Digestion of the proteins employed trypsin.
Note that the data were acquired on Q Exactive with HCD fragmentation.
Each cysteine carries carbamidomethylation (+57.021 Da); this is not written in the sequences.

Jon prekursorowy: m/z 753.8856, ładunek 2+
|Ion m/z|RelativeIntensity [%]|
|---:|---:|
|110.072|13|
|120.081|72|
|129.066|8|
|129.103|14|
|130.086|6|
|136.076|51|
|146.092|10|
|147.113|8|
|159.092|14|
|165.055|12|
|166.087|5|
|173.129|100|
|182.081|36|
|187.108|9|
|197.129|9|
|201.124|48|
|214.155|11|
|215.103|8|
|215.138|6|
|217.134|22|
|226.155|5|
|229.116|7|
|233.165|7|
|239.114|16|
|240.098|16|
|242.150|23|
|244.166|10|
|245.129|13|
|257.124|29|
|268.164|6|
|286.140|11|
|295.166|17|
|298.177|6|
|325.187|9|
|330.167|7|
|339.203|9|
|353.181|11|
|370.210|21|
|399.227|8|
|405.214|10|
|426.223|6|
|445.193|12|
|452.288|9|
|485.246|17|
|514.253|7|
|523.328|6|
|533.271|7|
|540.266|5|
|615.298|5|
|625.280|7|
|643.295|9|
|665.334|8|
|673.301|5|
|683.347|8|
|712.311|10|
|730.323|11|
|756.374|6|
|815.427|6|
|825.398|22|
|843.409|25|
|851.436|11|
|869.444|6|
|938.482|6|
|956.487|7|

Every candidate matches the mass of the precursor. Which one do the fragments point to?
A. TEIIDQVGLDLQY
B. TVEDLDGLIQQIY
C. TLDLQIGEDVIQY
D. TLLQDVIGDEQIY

Answer: B
Matched b and y ions per candidate: 1 for A, 9 for B, 3 for C and 3 for D.

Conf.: 0.99
Ion assignments: y1 = 182.08 | y2 = 295.17 | b2 = 201.12 | b3 = 330.17 | b4 = 445.19 | b6 = 673.30 | b7 = 730.32 | b8 = 843.41 | b9 = 956.49 | y3-H2O = 405.21 | y4-H2O = 533.27 | b5-H2O = 540.27 | b7-H2O = 712.31 | b8-H2O = 825.40 | b9-H2O = 938.48 | a2 = 173.13 | internal LDG = 286.14 | internal IQQ = 370.21 | internal LDGL = 399.23 | immonium Y = 136.08